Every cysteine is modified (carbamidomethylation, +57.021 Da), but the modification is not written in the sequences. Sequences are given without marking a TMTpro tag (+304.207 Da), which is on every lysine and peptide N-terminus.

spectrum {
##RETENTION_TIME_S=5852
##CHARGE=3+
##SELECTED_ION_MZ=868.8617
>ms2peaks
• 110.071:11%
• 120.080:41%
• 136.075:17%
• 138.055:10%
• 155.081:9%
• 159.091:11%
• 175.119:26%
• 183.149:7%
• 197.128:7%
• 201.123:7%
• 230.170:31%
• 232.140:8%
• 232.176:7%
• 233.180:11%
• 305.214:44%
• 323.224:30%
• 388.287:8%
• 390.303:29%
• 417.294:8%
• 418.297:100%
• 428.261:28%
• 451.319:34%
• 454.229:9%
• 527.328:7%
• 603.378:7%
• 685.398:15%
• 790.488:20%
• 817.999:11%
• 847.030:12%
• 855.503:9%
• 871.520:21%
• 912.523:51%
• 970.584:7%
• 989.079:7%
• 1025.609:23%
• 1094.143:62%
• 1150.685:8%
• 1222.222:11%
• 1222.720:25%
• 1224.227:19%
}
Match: not identified

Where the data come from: This sample is of Homo sapiens origin. The proteins had been digested by trypsin. Measured on Orbitrap Exploris 480 (HCD).